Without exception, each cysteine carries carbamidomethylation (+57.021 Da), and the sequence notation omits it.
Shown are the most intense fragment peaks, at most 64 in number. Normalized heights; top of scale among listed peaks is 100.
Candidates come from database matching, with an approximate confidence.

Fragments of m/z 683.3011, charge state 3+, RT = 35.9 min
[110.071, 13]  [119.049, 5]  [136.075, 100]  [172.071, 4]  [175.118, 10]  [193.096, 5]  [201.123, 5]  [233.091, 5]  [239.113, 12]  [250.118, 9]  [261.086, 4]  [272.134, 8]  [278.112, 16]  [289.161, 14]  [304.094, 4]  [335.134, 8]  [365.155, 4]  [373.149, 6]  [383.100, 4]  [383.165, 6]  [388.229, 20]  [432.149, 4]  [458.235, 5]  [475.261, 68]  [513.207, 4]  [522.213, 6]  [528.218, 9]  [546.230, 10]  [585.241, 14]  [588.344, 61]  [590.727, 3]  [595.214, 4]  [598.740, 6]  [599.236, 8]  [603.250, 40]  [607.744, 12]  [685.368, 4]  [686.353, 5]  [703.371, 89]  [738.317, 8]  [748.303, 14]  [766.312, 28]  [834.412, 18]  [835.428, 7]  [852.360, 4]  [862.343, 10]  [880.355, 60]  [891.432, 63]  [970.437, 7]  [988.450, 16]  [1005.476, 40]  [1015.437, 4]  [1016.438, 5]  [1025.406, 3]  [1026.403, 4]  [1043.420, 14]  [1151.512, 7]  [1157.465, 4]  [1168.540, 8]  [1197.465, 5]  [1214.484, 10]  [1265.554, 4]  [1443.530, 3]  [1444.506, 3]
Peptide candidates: {"HTGSYGYNYNGMDLSVNR": "confident, 99%"}
Elemental formula: C87H126N26O30S; Theoretical neutral mass: 2046.8854 Da; Precursor error: -1.9 ppm; Matched intensity: 92%; Backbone bonds with an ion: 15 of 17; From protein: Homeobox protein Hox-B5 (HOXB5, P09067); Taxon: Homo sapiens; Neutral mass: 2046.881 Da; Order taken from the database: H1-T2, G3-S4
Peak annotations: {"136.075": "Imm-Y", "703.371": "y6", "475.261": "y4", "891.432": "y8", "588.344": "y5", "880.355": "b8", "603.250": "b6", "1005.476": "y9", "766.312": "b7", "388.229": "y3", "834.412": "y7", "988.450": "y9-NH3", "278.112": "int. YN", "1043.420": "b9", "585.241": "b6-H2O", "289.161": "y2", "748.303": "b7-H2O", "110.071": "Imm-H", "239.113": "b2", "607.744": "b11²⁺", "175.118": "y1", "862.343": "b8-H2O", "1214.484": "b11", "546.230": "b5", "528.218": "b5-H2O", "250.118": "int. YN-CO", "1168.540": "y10", "599.236": "b11-NH3²⁺", "335.134": "int. GYN", "738.317": "a7", "272.134": "y2-NH3", "1151.512": "y10-NH3", "522.213": "b9²⁺", "598.740": "b11-H2O²⁺", "383.165": "b4", "1197.465": "b11-NH3", "201.123": "int. LS", "458.235": "y4-NH3", "852.360": "a8", "513.207": "b9-H2O²⁺", "365.155": "b4-H2O", "172.071": "int. NG", "1265.554": "y11-NH3", "1157.465": "b10", "304.094": "int. GMD", "1026.403": "b9-H2O M+1", "1025.406": "b9-H2O", "1443.530": "b13-NH3"}

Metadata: Sampled organism(s): Homo sapiens. Dissociation method: HCD.